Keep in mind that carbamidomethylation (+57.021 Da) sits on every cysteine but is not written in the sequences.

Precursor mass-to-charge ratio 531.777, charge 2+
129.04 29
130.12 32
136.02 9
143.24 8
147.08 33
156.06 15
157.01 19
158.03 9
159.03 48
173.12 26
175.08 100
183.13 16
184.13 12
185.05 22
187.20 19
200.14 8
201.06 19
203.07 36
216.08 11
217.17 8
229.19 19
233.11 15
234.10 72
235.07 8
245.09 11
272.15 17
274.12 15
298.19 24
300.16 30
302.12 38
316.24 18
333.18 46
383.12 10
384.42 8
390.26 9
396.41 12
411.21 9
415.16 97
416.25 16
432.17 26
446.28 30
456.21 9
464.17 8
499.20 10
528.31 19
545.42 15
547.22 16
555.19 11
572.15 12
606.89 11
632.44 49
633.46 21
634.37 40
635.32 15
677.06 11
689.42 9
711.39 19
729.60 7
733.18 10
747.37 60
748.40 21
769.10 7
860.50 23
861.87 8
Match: DSLDWLVSK
Confidence: confident, 99%
Molecular formula: C48H75N11O16; Calculated monoisotopic mass: 1061.5393 Da; Matched intensity: 45%; Bonds covered: 7 of 8; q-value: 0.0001; Source protein: Roadblock/LC7 domain protein (MSMEG_1638, A0QSX7); Precursor neutral mass: 1061.539 Da; Residues whose order the peaks leave open: D1-S2
Matched peaks: 147.08: y1 | 234.10: y2 | 333.18: y3 | 446.28: y4 | 632.44: y5 | 747.37: y6 | 860.50: y7 | 203.07: b2 | 129.04: y1-H2O | 216.08: y2-H2O | 185.05: b2-H2O | 298.19: b3-H2O | 175.08: a2 | 316.24: b3 or y3-NH3 | 159.03: imm(W) | 633.46: y5 iso1 | 748.40: y6 iso1

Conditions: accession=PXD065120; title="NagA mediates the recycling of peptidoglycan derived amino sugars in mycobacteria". This one is from Mycolicibacterium smegmatis. Proteolysis was carried out with trypsin. The data come from Orbitrap Fusion. Expect fragment mass errors of up to 0.5 m/z.